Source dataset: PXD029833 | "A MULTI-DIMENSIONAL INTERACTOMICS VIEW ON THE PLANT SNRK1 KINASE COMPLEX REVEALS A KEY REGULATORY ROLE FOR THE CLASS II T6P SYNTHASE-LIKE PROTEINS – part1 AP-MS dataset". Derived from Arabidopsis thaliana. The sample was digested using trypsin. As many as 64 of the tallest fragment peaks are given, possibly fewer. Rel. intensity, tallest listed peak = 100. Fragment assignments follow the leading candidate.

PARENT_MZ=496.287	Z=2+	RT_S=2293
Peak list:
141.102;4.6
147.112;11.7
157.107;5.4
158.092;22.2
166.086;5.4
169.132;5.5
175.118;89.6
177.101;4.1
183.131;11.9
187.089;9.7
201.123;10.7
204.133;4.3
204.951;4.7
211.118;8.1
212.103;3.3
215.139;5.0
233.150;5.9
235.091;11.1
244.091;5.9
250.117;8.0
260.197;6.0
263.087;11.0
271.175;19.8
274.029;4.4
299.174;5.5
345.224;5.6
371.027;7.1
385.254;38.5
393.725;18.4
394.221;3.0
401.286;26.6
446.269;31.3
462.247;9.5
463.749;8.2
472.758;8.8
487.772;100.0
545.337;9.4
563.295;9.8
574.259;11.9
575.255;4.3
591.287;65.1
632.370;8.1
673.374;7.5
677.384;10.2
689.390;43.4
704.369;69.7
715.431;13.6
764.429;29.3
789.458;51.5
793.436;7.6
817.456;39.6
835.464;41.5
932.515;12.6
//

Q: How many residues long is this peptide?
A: It has 8 residues.

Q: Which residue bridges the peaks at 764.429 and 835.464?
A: A difference of 71.035 is observed; it matches alanine (A), residue mass 71.037.

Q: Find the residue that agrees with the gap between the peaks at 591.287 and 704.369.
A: The interval measures 113.082 and matches leucine or isoleucine (L/I), residue mass 113.084.

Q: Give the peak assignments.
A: [(175.12, "y1"), (401.29, "y3"), (764.43, "y6"), (835.46, "y7"), (462.25, "b4"), (591.29, "b5"), (704.37, "b6"), (817.46, "b7"), (157.11, "y1-H2O"), (158.09, "y1-NH3"), (271.18, "y2-NH3"), (211.12, "b2-NH3"), (574.26, "b5-NH3"), (563.30, "a5"), (789.46, "a7"), (487.77, "prec-NH3++")]

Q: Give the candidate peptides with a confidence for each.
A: {"RASFELLR": "near certain, 99%"}

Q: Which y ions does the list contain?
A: y1, y3, y6 and y7.

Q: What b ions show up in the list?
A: b4, b5, b6 and b7.

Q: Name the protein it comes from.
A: Chorismate synthase (CBE1, Q56YR0), residues 229 to 236 (not unique: other genes encoding it, 4).